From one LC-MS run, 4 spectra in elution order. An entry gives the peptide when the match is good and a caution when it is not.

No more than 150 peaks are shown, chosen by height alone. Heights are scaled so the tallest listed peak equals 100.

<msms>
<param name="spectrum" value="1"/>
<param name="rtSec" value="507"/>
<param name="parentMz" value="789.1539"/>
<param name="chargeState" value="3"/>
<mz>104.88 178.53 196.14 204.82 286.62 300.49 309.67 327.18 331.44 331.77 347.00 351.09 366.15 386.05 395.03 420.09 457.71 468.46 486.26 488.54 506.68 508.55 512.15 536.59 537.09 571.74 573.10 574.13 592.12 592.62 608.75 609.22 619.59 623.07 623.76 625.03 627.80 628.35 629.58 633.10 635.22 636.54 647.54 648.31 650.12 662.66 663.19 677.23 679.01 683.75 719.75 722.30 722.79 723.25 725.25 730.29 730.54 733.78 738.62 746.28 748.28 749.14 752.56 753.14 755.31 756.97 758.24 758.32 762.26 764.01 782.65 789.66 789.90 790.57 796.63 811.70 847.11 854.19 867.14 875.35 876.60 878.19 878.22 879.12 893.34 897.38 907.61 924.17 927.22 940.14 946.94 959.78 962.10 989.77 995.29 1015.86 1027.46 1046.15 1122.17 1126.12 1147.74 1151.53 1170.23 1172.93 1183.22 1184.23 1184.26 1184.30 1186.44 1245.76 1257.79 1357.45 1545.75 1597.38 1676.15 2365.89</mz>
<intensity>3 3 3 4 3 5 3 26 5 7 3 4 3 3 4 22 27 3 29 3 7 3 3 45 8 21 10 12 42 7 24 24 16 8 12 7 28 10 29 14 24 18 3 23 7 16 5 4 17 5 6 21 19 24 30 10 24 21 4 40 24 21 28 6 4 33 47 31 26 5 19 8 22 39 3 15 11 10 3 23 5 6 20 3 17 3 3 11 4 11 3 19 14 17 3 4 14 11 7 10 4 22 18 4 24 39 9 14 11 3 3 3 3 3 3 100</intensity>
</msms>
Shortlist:
- LDTIAKVTNKKPITVLEILQK	0.40
- VILLENLTRFWPIIQIRIK	0.15
Another sequence also explains some of the peaks.
Explained peaks (first sequence): 1183.22 [precursor 2+]; 962.10 [y17 2+]; 1046.15 [b19 2+]

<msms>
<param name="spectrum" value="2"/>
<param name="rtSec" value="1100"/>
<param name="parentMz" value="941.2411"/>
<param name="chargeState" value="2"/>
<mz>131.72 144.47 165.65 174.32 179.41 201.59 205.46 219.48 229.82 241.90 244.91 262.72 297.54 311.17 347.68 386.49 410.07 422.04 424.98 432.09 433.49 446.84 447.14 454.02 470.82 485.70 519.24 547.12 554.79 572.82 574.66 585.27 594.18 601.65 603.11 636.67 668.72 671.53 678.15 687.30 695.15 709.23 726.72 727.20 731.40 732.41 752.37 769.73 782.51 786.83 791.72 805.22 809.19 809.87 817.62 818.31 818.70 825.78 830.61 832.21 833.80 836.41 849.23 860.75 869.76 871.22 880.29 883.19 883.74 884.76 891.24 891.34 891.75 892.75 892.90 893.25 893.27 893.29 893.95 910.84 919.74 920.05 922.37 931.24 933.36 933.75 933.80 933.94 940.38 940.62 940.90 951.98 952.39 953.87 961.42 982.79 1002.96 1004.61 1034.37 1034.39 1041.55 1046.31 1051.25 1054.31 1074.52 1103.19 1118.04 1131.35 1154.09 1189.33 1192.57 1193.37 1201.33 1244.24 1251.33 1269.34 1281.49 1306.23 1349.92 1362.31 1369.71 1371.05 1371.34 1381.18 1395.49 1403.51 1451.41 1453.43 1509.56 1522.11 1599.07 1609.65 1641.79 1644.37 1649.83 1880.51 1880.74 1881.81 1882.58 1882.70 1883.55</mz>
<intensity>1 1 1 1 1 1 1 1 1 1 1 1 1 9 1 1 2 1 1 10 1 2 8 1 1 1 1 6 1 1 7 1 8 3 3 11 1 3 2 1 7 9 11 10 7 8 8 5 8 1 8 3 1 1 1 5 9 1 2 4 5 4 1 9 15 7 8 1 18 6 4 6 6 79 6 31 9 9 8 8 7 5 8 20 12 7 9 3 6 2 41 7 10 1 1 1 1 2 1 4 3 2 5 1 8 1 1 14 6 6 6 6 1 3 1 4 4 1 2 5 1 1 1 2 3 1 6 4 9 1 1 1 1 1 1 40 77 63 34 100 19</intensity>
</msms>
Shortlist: none found

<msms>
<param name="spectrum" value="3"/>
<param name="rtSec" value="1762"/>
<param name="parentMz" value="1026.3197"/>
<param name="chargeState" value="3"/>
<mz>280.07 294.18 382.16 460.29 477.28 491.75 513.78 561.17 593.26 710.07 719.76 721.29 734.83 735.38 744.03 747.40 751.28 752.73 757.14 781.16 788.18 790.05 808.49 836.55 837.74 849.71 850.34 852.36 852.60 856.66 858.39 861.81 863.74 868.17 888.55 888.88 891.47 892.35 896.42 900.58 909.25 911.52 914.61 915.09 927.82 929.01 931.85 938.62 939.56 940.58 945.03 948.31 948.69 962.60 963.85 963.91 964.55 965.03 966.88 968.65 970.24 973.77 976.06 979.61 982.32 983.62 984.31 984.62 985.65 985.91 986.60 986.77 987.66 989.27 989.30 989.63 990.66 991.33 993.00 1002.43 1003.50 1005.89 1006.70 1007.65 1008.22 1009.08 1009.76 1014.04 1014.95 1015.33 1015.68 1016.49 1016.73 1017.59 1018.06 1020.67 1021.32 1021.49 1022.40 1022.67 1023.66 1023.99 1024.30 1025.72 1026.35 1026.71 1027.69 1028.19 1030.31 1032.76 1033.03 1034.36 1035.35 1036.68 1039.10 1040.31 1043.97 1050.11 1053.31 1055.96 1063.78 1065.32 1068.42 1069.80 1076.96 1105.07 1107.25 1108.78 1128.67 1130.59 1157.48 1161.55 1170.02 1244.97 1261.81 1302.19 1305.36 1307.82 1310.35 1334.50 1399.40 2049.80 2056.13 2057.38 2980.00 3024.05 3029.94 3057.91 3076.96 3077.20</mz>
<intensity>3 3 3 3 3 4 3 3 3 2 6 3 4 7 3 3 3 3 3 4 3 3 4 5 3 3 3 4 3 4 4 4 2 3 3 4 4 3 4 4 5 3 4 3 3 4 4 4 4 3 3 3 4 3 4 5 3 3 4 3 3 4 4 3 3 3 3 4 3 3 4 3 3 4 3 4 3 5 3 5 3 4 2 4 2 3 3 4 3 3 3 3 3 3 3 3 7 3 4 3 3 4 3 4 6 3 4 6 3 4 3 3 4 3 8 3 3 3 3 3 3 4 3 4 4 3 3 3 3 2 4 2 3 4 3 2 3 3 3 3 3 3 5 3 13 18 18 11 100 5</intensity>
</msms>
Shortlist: unknown

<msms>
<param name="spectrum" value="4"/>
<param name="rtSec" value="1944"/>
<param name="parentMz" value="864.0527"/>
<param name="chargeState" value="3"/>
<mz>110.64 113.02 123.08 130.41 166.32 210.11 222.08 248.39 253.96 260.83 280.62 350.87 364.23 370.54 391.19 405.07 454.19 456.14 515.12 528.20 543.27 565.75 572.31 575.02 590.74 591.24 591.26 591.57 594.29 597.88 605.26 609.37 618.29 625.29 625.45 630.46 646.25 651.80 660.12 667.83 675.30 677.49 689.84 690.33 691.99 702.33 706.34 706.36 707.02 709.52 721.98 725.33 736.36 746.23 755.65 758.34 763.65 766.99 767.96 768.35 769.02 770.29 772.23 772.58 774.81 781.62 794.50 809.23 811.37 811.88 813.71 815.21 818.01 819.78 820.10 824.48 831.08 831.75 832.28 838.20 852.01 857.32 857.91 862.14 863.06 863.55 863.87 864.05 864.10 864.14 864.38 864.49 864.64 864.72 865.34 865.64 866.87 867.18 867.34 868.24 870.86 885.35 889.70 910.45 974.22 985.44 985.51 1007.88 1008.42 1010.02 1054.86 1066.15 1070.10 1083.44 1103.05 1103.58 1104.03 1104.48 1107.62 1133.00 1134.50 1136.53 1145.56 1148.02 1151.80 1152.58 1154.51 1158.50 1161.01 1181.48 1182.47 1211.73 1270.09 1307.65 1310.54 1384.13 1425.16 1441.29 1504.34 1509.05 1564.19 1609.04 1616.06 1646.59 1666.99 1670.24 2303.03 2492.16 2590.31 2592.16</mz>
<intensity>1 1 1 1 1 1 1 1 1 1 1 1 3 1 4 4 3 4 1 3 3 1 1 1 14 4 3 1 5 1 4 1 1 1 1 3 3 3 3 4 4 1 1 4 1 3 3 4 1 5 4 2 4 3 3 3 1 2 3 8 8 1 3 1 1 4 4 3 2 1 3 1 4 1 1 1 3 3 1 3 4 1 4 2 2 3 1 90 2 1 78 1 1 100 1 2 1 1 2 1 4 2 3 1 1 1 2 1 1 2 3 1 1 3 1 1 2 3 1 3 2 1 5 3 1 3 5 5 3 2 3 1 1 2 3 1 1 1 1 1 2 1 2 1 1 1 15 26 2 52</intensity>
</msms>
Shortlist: no confident match

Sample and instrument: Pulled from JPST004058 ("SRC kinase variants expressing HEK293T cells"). Sample: Homo sapiens. The sample: strain: HEK293T; material: cell lysate; extract: TiO2 phosphopeptide enrichment. Proteins were cut into peptides with trypsin.